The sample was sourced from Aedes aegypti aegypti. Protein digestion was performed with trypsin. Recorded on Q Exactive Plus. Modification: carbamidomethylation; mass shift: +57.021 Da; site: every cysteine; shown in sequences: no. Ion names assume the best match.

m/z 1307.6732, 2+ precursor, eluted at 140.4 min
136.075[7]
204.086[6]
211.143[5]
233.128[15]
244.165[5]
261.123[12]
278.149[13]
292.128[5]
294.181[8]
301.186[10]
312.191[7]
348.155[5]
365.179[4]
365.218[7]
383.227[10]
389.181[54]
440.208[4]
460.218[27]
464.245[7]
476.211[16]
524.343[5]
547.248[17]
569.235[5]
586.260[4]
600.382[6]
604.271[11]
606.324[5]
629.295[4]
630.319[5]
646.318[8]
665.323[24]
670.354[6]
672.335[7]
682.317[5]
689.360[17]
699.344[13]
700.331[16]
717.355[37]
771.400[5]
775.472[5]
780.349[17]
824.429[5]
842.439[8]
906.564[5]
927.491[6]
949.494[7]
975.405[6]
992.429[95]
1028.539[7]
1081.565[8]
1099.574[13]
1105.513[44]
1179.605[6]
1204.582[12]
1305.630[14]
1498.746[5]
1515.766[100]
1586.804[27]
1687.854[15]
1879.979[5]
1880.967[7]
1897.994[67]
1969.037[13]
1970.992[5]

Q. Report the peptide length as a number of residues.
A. A total of 25 residues.

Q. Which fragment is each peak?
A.
136.075,immonium Y
211.143,internal-PL
233.128,internal-PY-CO
244.165,y2
261.123,internal-PY
292.128,internal-YQ
294.181,internal-PLT-H2O
301.186,y3
312.191,internal-PLT
348.155,internal-SPY
383.227,internal-APLT
389.181,internal-PYQ
460.218,internal-PYQA
464.245,y4
476.211,internal-SPYQ
524.343,internal-PLTVL
629.295,b6-NH3
646.318,b6
665.323,y6
670.354,internal-PYQAPL
689.360,a7
699.344,b7-H2O
700.331,b7-NH3
717.355,b7
780.349,y7
927.491,b9
949.494,y18 2+
975.405,y9-NH3
992.429,y9
1028.539,b10
1081.565,b11-H2O
1099.574,b11
1105.513,y10
1179.605,b12-NH3
1204.582,y11
1305.630,y12
1498.746,y14-NH3
1515.766,y14
1586.804,y15
1687.854,y16
1879.979,y18-H2O
1880.967,y18-NH3
1897.994,y18
1969.037,y19

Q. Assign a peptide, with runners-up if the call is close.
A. GISPYQAPLTAPLTVLPDDSNYGPK (secure)